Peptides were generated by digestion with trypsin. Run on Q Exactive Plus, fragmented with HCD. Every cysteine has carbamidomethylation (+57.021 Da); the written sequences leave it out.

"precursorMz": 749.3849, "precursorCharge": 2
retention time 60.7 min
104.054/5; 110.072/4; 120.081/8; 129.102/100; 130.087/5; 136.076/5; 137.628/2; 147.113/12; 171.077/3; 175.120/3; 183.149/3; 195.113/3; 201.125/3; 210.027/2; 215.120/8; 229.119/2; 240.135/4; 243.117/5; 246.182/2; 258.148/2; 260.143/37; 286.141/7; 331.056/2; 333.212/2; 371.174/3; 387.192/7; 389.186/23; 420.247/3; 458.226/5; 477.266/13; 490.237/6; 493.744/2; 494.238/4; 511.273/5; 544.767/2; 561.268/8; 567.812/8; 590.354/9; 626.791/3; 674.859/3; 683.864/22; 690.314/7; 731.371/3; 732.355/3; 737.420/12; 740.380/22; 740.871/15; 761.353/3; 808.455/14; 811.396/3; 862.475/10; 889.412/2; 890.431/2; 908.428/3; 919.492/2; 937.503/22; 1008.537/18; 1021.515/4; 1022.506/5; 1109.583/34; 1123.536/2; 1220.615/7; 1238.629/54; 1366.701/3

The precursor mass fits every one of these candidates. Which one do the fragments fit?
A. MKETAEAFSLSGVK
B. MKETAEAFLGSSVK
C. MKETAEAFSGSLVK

B: MKETAEAFLGSSVK.

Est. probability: 99%
Labelled peaks: [(104.054, "immonium M"), (120.081, "immonium F"), (129.102, "y_1-H2O"), (130.087, "y_1-NH3"), (147.113, "y_1"), (240.135, "internal KE-H2O"), (243.117, "b_2-NH3"), (246.182, "y_2"), (258.148, "internal KE"), (260.143, "b_2"), (333.212, "y_3"), (371.174, "b_3-H2O"), (389.186, "b_3"), (420.247, "y_4"), (477.266, "y_5"), (490.237, "b_4"), (561.268, "b_5"), (590.354, "y_6"), (626.791, "b_12^2"), (674.859, "y_13-H2O^2"), (683.864, "y_13^2"), (690.314, "b_6"), (737.420, "y_7"), (740.380, "prec-H2O^2"), (740.871, "prec-NH3^2"), (761.353, "b_7"), (808.455, "y_8"), (908.428, "b_8"), (919.492, "y_9-H2O"), (937.503, "y_9"), (1008.537, "y_10"), (1021.515, "b_9"), (1109.583, "y_11"), (1220.615, "y_12-H2O"), (1238.629, "y_12")]